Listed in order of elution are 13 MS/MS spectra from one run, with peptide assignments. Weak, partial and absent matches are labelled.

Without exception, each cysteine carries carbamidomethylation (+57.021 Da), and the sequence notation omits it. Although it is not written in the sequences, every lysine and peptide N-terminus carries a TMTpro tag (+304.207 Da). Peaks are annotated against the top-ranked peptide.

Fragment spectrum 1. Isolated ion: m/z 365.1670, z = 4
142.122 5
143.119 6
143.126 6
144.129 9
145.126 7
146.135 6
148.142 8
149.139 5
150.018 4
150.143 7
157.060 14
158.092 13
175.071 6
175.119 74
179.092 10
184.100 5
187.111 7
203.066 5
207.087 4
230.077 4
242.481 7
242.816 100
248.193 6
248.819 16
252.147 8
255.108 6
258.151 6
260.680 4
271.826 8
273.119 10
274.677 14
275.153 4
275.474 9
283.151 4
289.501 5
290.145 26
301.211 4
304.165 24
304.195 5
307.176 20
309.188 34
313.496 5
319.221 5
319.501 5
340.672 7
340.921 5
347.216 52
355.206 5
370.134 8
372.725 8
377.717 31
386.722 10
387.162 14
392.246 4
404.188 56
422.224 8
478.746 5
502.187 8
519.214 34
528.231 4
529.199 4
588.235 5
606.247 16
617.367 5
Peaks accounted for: y1 175.119, y2 290.145, y3 404.188, y4 519.214, y5 606.247, b1 392.246, b2 2+ 274.677, y1-NH3 158.092, y2-NH3 273.119, y3-NH3 387.162, y4-NH3 502.187, y5-H2O 588.235, b3-H3PO4 617.367, b3-H3PO4 2+ 309.188, b4-H3PO4 2+ 377.717, b6-H3PO4 2+ 478.746, p-H3PO4 4+ 340.672, internal SD-CO 175.071, internal SD 203.066, internal DN 230.077, p-H3PO4 4+ isotope 340.921
Best candidate: SRS(ph)HSDNDR
Confidence in the match: 0.95
Competing matches: nothing close
Theoretical neutral mass: 1456.6381 Da; Backbone bonds with an ion: 7 of 8

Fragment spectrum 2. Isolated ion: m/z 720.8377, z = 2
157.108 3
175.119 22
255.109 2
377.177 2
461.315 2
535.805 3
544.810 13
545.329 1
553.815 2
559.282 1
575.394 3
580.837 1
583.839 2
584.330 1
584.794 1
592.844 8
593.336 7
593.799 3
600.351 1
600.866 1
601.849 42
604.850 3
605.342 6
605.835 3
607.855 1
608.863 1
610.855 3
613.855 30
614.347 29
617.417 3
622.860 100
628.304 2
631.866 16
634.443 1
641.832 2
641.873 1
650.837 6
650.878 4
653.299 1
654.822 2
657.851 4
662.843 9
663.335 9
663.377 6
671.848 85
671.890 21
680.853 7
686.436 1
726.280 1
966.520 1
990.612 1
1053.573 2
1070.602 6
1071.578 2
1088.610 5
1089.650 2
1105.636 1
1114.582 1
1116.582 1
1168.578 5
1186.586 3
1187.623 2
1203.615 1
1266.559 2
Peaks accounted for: y1 175.119, y3 377.177, b1 461.315, b2 617.417, b7 1266.559, y1-H2O 157.108, y5-H3PO4 559.282, y6-H3PO4 726.280, b3-H3PO4 686.436, b5-H3PO4 966.520, b7-H3PO4 1168.578, b7-H3PO4 2+ 584.794, p-H3PO4 2+ 671.848
Best candidate: RRS(ph)LS(ph)SDR
Confidence in the match: 0.95
Competing matches: nothing close
Theoretical neutral mass: 1439.6608 Da; Backbone bonds with an ion: 4 of 7

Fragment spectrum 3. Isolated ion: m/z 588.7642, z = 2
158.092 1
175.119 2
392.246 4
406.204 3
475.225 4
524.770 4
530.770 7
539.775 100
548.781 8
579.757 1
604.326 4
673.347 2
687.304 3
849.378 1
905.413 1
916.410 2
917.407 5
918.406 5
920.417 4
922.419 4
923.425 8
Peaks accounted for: y1 175.119, y4 406.204, b1 392.246, b3 604.326, y1-NH3 158.092, y5-H3PO4 475.225, y7-H3PO4 687.304, b4-H3PO4 673.347, p-H3PO4 2+ 539.775, p-H2O 2+ 579.757
Best candidate: SPDS(ph)SGSR
Confidence in the match: 0.95
Competing matches: nothing close
Theoretical neutral mass: 1175.5144 Da; Backbone bonds with an ion: 4 of 7

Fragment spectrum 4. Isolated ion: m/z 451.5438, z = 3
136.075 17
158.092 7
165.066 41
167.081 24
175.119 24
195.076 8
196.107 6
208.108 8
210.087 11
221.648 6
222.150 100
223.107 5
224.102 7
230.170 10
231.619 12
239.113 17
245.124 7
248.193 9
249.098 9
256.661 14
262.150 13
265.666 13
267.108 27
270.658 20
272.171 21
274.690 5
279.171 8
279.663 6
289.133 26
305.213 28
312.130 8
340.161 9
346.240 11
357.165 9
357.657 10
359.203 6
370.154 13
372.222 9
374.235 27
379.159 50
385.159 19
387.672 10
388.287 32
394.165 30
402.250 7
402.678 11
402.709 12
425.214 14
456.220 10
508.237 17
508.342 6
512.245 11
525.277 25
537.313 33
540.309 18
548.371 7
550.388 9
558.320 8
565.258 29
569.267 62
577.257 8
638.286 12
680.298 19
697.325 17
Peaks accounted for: y1 175.119, y2 262.150, y3 425.214, y4 512.245, y6 697.325, b2 569.267, y1-NH3 158.092, y2-NH3 245.124, y6-NH3 680.298, y6-H2O 2+ 340.161, b3-H3PO4 558.320, b3-H2O 638.286, Y immonium 136.075, cleaved tag 305.213
Best candidate: S(ph)PSQGSYSR
Confidence in the match: 0.95
Competing matches: nothing close
Theoretical neutral mass: 1351.6094 Da; Backbone bonds with an ion: 6 of 8

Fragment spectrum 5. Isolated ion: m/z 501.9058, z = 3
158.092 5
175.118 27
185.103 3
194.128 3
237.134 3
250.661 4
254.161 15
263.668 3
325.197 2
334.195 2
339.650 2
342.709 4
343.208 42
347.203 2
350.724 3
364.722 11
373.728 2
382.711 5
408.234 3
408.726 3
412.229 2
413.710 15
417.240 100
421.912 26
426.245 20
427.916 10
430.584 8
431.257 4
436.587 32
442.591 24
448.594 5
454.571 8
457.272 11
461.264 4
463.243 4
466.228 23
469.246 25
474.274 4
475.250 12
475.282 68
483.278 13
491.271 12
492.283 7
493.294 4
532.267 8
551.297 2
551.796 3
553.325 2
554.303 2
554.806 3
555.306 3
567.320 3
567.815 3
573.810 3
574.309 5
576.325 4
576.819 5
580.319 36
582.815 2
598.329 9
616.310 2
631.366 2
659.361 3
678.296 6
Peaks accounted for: y1 175.118, y3 343.208, y6 678.296, y6 2+ 339.650, y8 2+ 466.228, b4 2+ 413.710, y1-NH3 158.092, y3-H2O 325.197, y4-H3PO4 412.229, y6-H3PO4 580.319, y8-H3PO4 2+ 417.240, b2-H3PO4 475.282, b4-H3PO4 2+ 364.722, b7-H3PO4 2+ 532.267, b9-H3PO4 2+ 616.310, p-H3PO4 3+ 469.246, internal PR 254.161
Best candidate: TS(ph)PRPAS(ph)PAR
Confidence in the match: 0.98
Competing matches: nothing close
Theoretical neutral mass: 1502.6968 Da; Backbone bonds with an ion: 4 of 9

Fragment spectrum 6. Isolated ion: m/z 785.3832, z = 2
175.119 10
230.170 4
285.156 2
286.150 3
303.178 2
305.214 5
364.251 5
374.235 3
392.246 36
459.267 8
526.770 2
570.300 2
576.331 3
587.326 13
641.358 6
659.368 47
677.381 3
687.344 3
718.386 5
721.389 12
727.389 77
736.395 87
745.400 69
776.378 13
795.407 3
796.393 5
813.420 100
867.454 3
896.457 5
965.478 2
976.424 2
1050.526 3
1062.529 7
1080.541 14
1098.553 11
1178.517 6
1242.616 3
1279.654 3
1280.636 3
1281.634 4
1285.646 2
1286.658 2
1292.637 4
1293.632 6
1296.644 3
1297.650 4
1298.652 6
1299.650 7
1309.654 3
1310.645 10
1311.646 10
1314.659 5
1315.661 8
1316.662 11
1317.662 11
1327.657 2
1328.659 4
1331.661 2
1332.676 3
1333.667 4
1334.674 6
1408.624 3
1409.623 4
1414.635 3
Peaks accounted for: y1 175.119, y2 303.178, y4 459.267, y5 587.326, y7 813.420, y10 1178.517, b1 392.246, b3 576.331, y2-NH3 286.150, y5-NH3 570.300, y7-H2O 795.407, y7-NH3 796.393, y8-H3PO4 896.457, y8-H2O 976.424, y10-H3PO4 1080.541, b4-H3PO4 659.368, a1 364.251, p-H3PO4 2+ 736.395, p-H2O 2+ 776.378, internal QGV 285.156, cleaved tag 305.214
Best candidate: SPST(ph)PEQGVQR
Confidence in the match: 0.99
Competing matches: nothing close
Theoretical neutral mass: 1568.7520 Da; Backbone bonds with an ion: 7 of 10

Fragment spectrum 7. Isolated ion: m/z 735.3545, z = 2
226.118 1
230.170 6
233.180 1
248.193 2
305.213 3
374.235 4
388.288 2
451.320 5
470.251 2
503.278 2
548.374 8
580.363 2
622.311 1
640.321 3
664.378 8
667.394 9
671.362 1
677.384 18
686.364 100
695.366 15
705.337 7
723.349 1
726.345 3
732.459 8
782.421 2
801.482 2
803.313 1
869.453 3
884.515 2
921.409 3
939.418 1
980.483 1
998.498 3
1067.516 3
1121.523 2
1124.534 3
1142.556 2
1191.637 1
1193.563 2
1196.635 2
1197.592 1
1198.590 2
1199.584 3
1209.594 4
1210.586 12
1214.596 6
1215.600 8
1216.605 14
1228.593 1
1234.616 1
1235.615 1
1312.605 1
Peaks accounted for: y1 451.320, y2 580.363, y3 667.394, y4 782.421, y5 869.453, y6 998.498, b4 803.313, y6-H2O 980.483, b2-H3PO4 503.278, b4-H3PO4 705.337, b6-H3PO4 921.409, p-H3PO4 2+ 686.364, p-H2O 2+ 726.345, cleaved tag 305.213
Best candidate: S(ph)ESDSEK
Confidence in the match: 0.99
Competing matches: nothing close
Theoretical neutral mass: 1468.6944 Da; Backbone bonds with an ion: 6 of 6

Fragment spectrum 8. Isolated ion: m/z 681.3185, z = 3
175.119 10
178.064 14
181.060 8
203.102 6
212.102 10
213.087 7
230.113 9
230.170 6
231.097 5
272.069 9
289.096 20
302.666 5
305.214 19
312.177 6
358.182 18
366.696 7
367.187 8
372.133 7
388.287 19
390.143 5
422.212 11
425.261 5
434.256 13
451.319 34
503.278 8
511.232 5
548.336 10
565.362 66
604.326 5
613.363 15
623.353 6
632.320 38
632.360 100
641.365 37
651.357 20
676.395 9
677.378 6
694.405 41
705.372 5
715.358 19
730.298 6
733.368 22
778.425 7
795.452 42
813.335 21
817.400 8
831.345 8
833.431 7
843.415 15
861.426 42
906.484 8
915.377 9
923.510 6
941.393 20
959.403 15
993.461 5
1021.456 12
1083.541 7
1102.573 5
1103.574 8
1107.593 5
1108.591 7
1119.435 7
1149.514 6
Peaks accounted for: y1 451.319, y2 565.362, y3 694.405, y4 795.452, y5 923.510, y6 1083.541, b1 434.256, b3 730.298, b4 831.345, b5 959.403, b6 1119.435, y2-NH3 548.336, y3-H2O 676.395, y3-NH3 677.378, y4-NH3 778.425, y5-NH3 906.484, b2-H3PO4 503.278, b3-H3PO4 632.320, b4-H3PO4 733.368, b4-H2O 813.335, b5-H3PO4 861.426, b5-H2O 941.393, b6-H3PO4 1021.456, b7-H3PO4 1149.514, internal ET-CO 203.102, internal TQ-H2O 212.102, internal ET-H2O 213.087, internal TQ 230.113, internal ET 231.097, internal QC 289.096, internal TQC-H2O 372.133, internal TQC 390.143, cleaved tag 305.214
Best candidate: ES(ph)ETQCQTENK
Confidence in the match: 0.99
Competing matches: nothing close
Theoretical neutral mass: 2040.9320 Da; Backbone bonds with an ion: 9 of 10

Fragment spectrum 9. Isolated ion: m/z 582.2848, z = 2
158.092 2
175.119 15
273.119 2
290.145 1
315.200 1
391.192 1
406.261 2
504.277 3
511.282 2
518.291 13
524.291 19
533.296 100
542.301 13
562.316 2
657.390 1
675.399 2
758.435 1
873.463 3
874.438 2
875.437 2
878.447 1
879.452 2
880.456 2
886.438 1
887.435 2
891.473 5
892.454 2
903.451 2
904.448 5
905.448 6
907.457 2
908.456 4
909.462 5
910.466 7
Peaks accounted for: y1 175.119, y2 290.145, y3 391.192, y4 504.277, b1 406.261, y1-NH3 158.092, y2-NH3 273.119, b3-H3PO4 562.316, b4-H3PO4 675.399, b6-H3PO4 891.473, p-H3PO4 2+ 533.296
Best candidate: TS(ph)SLTDR
Confidence in the match: 0.50
Competing matches: TSS(ph)LTDR, 0.45
The fragments leave the site open.

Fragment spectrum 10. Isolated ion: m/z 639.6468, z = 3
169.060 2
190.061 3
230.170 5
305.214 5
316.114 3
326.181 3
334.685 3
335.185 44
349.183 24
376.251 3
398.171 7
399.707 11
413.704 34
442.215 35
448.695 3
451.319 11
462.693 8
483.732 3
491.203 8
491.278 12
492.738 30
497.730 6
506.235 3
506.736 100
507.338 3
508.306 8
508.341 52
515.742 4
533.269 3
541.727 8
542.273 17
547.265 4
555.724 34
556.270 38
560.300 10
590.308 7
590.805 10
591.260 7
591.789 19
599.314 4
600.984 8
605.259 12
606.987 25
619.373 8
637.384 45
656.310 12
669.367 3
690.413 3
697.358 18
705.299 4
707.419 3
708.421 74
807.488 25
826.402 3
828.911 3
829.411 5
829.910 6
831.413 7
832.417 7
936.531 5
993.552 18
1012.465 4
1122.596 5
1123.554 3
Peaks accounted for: y1 451.319, y2 508.341, y3 637.384, y4 708.421, y5 807.488, y6 936.531, y7 993.552, y8 1122.596, b1 376.251, b2 491.278, b4 2+ 398.171, b5 2+ 462.693, b6 2+ 491.203, b7 2+ 555.724, b8 2+ 605.259, b10 2+ 705.299, y3-H2O 619.373, y4-H2O 690.413, b3-H3PO4 560.300, b4-H3PO4 697.358, b4-H3PO4 2+ 349.183, b5-H3PO4 826.402, b5-H3PO4 2+ 413.704, b6-H3PO4 2+ 442.215, b7-H3PO4 1012.465, b7-H3PO4 2+ 506.736, b8-H3PO4 2+ 556.270, b9-H3PO4 2+ 591.789, b10-H3PO4 2+ 656.310, p-H3PO4 3+ 606.987, internal EGE 316.114, cleaved tag 305.214
Best candidate: ADS(ph)HEGEVAEGK
Confidence in the match: 0.99
Competing matches: nothing close
Theoretical neutral mass: 1915.9174 Da; Backbone bonds with an ion: 10 of 11

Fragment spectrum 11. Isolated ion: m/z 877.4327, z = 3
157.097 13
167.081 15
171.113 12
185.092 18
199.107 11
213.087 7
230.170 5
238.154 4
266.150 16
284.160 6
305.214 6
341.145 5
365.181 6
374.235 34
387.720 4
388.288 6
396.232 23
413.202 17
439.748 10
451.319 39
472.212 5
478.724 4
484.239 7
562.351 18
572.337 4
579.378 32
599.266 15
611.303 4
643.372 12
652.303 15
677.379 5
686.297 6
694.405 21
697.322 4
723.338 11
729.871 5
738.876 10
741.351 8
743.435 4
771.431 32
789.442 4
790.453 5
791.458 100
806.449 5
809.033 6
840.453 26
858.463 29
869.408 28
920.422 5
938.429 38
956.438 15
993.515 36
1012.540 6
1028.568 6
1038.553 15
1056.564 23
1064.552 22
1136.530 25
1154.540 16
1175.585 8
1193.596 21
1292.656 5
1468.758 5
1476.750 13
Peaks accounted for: y1 451.319, y2 579.378, y3 694.405, y4 791.458, y4 2+ 396.232, y5 2+ 439.748, y6 993.515, y7 1064.552, y8 1193.596, y9 1292.656, y11 1476.750, y11 2+ 738.876, b1 472.212, b4 741.351, b5 869.408, b6 956.438, b8 1154.540, y2-NH3 562.351, y3-NH3 677.379, y4-NH3 2+ 387.720, y8-H2O 1175.585, y11-H2O 2+ 729.871, b3-H3PO4 572.337, b3-H2O 652.303, b4-H3PO4 643.372, b4-H2O 723.338, b5-H3PO4 771.431, b6-H3PO4 858.463, b6-H2O 938.429, b8-H3PO4 1056.564, b8-H2O 1136.530, b12-H3PO4 1468.758, internal SP-CO 157.097, internal SP-H2O 167.081, internal PT-CO 171.113, internal SP 185.092, internal PT 199.107, internal PD 213.087, internal PSV-H2O 266.150, internal PSV 284.160, internal PDQ 341.145, internal PSVE 413.202, internal PSVEA 484.239, internal PSVEAD 599.266, internal PTPSVE 611.303, cleaved tag 305.214
Best candidate: S(ph)PTAQSPTPSVEADSPDQK
Confidence in the match: 0.99
Competing matches: nothing close
Theoretical neutral mass: 2629.2770 Da; Backbone bonds with an ion: 14 of 18

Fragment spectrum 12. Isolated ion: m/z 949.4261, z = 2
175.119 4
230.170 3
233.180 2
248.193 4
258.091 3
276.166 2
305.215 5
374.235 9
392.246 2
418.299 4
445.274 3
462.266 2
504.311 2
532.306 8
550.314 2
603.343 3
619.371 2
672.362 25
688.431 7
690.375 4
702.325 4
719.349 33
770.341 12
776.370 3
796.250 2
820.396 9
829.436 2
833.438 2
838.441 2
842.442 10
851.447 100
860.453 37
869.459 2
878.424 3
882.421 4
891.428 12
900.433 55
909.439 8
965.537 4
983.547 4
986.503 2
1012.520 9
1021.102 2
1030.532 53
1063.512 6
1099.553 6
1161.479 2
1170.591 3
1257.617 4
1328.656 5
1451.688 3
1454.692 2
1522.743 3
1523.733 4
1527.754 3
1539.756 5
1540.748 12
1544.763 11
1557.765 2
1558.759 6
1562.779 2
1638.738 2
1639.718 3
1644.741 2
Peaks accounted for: y1 175.119, y2 276.166, y4 462.266, y6 719.349, y7 820.396, y9 1030.532, y6-NH3 702.325, y9-H2O 1012.520, y10-H3PO4 1099.553, y11-H3PO4 1170.591, y12-H3PO4 1257.617, y13-H3PO4 1328.656, b2-H3PO4 445.274, b3-H3PO4 532.306, b4-H3PO4 603.343, b5-H3PO4 770.341, b8-H2O 1161.479, p-H3PO4 2+ 900.433, cleaved tag 305.215
Best candidate: S(ph)ASAS(ph)PLTPCSVTR
Confidence in the match: 0.95
Competing matches: nothing close
Theoretical neutral mass: 1896.8378 Da; Backbone bonds with an ion: 6 of 13

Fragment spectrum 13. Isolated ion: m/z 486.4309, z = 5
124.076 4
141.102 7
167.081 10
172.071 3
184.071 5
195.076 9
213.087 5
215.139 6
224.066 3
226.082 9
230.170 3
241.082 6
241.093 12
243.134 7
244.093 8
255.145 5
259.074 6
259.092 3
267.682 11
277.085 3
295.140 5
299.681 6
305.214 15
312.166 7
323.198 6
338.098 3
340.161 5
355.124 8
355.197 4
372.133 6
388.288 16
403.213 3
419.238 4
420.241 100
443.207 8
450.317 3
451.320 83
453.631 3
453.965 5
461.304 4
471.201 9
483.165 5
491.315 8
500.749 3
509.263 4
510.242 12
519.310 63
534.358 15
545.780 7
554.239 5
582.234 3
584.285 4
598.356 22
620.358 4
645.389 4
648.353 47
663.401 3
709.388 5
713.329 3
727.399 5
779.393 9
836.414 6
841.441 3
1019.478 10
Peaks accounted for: y1 451.320, y2 598.356, y2 2+ 299.681, y3 727.399, y4 841.441, b1 420.241, b2 519.310, b3 648.353, b4 779.393, b5 836.414, y2-CH4SO 534.358, y2-CH4SO 2+ 267.682, y3-CH4SO 663.401, y3-H2O 709.388, y3-H2O 2+ 355.197, b7-H3PO4 1019.478, a2 491.315, a3 620.358, internal GN 172.071, internal IE-CO 215.139, internal EN-H2O 226.082, internal EE-H2O 241.082, internal IE 243.134, internal EN 244.093, internal EM(ox)-H2O 259.074, internal EE 259.092, internal EM(ox) 277.085, cleaved tag 305.214
Best candidate: DVEMGNS(ph)VIEENEM(ox)K
Confidence in the match: 0.99
Competing matches: nothing close
Theoretical neutral mass: 2427.1196 Da; Backbone bonds with an ion: 9 of 14

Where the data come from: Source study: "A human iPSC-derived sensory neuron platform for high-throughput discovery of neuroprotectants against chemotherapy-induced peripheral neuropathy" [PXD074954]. Organism: Homo sapiens. The sample: run type: fraction series; extract: Fe-NTA phosphopeptide enrichment; fraction: 7. Proteins were subjected to digestion with trypsin. Setup: Orbitrap Ascend, HCD.